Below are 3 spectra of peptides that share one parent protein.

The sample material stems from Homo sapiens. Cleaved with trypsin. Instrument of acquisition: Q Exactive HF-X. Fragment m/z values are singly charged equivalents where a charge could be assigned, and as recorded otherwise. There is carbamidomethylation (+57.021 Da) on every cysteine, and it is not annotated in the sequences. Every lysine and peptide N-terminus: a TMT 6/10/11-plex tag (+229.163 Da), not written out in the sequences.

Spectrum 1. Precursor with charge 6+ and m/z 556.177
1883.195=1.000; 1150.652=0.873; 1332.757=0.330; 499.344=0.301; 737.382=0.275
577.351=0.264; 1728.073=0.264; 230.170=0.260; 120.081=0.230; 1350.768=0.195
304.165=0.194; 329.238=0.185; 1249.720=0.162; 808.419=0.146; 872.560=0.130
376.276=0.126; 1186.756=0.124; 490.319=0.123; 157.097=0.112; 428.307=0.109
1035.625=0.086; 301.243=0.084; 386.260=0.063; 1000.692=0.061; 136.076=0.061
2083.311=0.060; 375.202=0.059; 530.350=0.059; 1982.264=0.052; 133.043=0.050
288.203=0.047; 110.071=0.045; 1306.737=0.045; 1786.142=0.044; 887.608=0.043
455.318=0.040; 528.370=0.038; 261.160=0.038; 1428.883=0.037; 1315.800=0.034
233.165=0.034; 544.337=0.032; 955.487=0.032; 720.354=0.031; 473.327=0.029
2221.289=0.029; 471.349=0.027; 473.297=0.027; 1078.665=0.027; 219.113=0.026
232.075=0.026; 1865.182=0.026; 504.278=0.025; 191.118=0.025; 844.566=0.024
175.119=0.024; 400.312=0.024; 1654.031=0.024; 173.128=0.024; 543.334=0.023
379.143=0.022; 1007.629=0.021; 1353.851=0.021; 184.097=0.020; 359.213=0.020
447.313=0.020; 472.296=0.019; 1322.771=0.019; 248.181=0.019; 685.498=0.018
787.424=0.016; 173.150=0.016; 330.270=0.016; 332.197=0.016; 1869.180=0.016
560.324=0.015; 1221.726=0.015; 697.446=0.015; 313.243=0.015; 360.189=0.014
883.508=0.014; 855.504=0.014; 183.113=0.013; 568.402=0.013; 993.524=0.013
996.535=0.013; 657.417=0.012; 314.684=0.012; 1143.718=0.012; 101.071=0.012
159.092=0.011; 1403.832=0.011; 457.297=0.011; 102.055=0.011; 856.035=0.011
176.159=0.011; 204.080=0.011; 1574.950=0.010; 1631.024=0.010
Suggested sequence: VKGEYDVTVPKLEGELKGPK (99%)
Fragment assignments:
y1 +K	376.276
y2 +P	473.327
y3 +G	530.350
y4 +K	887.608
y5 +L	1000.692
y7 +GE	1186.756
y8 +E	1315.800
y9 +L	1428.883
y10 +K	1786.142
y11 +P	1883.195
y12 +V	1982.264
y13 +T	2083.311
b1 +V	329.238
b4 +KGE	872.560
b5 +Y	1035.625
b6 +D	1150.652
b7 +V	1249.720
b8 +T	1350.768
y2-H2O	455.318
y11-H2O	1865.182
y16-H2O^2	1221.726
b8-H2O	1332.757
a1	301.243
a4	844.566
a5	1007.629
a8	1322.771
int(KL)	471.349
int(LKG)	528.370
int(PKL)	568.402
int(KLEG)	657.417
int(PKLE)	697.446
int(PKLEGE)	883.508
Imm-E	102.055
Imm-Y	136.076
intact tag	230.170

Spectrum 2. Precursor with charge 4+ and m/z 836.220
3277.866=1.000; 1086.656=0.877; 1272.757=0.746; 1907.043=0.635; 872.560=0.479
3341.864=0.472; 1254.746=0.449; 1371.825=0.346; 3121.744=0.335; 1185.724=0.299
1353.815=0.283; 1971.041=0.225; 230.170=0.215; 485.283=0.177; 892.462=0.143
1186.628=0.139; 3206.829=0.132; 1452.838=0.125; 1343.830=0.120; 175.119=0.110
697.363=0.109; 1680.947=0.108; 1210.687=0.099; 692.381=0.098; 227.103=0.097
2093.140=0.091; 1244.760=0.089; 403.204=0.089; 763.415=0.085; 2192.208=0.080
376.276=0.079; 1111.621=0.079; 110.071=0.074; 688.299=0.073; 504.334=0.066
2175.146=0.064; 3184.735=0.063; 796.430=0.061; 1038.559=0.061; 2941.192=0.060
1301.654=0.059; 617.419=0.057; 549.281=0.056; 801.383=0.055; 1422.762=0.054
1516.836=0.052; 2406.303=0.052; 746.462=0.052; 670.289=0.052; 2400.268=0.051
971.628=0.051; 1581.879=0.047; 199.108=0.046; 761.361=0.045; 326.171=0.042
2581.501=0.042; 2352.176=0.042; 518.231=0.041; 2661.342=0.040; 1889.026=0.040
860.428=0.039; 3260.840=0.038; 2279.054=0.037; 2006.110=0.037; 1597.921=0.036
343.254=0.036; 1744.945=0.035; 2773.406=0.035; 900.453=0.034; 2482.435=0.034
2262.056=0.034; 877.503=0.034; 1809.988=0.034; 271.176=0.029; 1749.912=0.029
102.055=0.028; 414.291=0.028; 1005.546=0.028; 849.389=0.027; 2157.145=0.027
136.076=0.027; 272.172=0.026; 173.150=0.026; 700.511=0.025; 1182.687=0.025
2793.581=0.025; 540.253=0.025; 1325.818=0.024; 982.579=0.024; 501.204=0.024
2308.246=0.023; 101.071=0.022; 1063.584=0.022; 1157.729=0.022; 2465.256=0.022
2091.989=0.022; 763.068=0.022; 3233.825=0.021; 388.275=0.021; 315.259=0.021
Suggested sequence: IKGDVDVSVPEVEGKLEVPDM[Oxidation]NIR (99%)
Fragment assignments:
y1 +R	175.119
y4 +M[Oxidation]NI	549.281
y6 +PD	761.361
y7 +V	860.428
y11	1516.836
y13 +VE	1744.945
y15 +PE	1971.041
y17 +SV	2157.145
b1 +I	343.254
b2 +K	700.511
b4 +GD	872.560
b5 +V	971.628
b6 +D	1086.656
b7 +V	1185.724
b8 +S	1272.757
b9 +V	1371.825
b11 +PE	1597.921
b17	2482.435
b18 +V	2581.501
b20 +PD	2793.581
y2-NH3	271.176
y4-CH4SO	485.283
y6-CH4SO	697.363
y7-CH4SO	796.430
y9-CH4SO	1038.559
y11-CH4SO	1452.838
y12-CH4SO	1581.879
y13-CH4SO	1680.947
y14-CH4SO	1809.988
y15-CH4SO	1907.043
y16-CH4SO	2006.110
y17-CH4SO	2093.140
y18-CH4SO	2192.208
y20-CH4SO	2406.303
b8-H2O	1254.746
b9-H2O	1353.815
a1	315.259
a7	1157.729
a8	1244.760
a9	1343.830
parent	3341.864
int(VPE)	326.171
Imm-E	102.055
intact tag	230.170

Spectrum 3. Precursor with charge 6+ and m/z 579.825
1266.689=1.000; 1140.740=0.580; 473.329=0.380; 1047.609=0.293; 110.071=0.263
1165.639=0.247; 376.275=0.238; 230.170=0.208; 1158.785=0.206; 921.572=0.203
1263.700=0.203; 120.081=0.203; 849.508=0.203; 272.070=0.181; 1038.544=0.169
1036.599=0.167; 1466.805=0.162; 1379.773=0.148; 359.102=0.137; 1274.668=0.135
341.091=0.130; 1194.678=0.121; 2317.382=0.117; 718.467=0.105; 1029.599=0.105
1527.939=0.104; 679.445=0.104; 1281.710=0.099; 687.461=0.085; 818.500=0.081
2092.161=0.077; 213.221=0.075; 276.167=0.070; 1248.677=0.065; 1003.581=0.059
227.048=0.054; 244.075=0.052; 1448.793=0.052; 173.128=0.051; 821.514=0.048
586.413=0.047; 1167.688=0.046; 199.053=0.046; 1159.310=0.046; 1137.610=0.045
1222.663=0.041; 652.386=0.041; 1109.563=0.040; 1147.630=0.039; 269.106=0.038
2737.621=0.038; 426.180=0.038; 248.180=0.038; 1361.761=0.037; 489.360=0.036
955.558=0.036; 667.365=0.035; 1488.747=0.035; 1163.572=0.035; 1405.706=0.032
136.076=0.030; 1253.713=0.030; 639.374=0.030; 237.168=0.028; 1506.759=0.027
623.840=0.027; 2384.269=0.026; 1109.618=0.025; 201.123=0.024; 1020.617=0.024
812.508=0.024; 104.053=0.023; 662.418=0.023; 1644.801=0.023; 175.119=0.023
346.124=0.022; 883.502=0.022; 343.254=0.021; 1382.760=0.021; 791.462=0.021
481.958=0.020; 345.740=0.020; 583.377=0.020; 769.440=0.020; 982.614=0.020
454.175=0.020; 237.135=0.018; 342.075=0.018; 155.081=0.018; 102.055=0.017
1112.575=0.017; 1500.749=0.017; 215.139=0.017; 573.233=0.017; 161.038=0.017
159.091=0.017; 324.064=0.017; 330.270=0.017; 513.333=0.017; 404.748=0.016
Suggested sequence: MKMPTFSTPGAKGEGPDVHMTLPK (99%)
Fragment assignments:
y1 +K	376.275
y2 +P	473.329
y2^2	237.168
y3 +L	586.413
y4 +T	687.461
y5 +M	818.500
y6 +H	955.558
y16	2092.161
b2 +MK	718.467
b3 +M	849.508
b5 +PT	1047.609
b6 +F	1194.678
b7 +S	1281.710
b8 +T	1382.760
b5-H2O	1029.599
b7-H2O	1263.700
a3	821.514
a7	1253.713
int(PG)	155.081
int(TL)	215.139
int(VH)	237.135
int(HM)	269.106
int(PGAK)	583.377
int(PGAKGE)	769.440
Imm-E	102.055
Imm-M	104.053
Imm-H	110.071
Imm-F	120.081
intact tag	230.170

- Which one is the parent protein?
  Neuroblast differentiation-associated protein AHNAK (AHNAK, Q09666).